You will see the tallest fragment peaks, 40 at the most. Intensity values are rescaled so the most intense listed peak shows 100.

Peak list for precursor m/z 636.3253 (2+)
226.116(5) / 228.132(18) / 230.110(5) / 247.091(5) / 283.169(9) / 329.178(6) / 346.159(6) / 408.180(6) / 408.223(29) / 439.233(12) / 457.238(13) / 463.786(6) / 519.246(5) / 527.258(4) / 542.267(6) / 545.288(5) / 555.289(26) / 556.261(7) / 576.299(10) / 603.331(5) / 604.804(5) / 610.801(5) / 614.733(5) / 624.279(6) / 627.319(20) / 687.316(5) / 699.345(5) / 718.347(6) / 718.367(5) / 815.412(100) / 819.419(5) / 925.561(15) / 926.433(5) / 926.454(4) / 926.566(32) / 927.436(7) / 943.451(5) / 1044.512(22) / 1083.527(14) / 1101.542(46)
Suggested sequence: (cam)-LGTQPYFFNK
Probability correct: 0.90
Matched intensity: 68%
Backbone bonds with an ion: 7 of 9
Observed mass: 1270.636 Da
Order taken from the database: F8-K10
Annotation:
226.116(5) "QP internal" / 228.132(18) "b2" / 230.110(5) "TQ internal" / 247.091(5) "unassigned" / 283.169(9) "unassigned" / 329.178(6) "b3" / 346.159(6) "unassigned" / 408.180(6) "unassigned" / 408.223(29) "y3" / 439.233(12) "b4-18" / 457.238(13) "b4" / 463.786(6) "unassigned" / 519.246(5) "unassigned" / 527.258(4) "unassigned" / 542.267(6) "y9-18^2" / 545.288(5) "unassigned" / 555.289(26) "y4" / 556.261(7) "unassigned" / 576.299(10) "unassigned" / 603.331(5) "unassigned" / 604.804(5) "unassigned" / 610.801(5) "unassigned" / 614.733(5) "unassigned" / 624.279(6) "unassigned" / 627.319(20) "precursor-18^2" / 687.316(5) "unassigned" / 699.345(5) "b6-18" / 718.347(6) "y5" / 718.367(5) "unassigned" / 815.412(100) "y6" / 819.419(5) "unassigned" / 925.561(15) "unassigned" / 926.433(5) "y7-17" / 926.454(4) "unassigned" / 926.566(32) "unassigned" / 927.436(7) "unassigned" / 943.451(5) "y7" / 1044.512(22) "y8" / 1083.527(14) "y9-18" / 1101.542(46) "y9"

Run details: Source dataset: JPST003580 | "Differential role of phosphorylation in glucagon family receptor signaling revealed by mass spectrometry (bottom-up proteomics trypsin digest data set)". Organism: Homo sapiens. Conditions of this sample: strain: FreeStyle 293-F; material: cells; treatment: biotinylated GCGR agonist; dose: 1 µM; time: 10 min. Proteins were proteolysed with trypsin.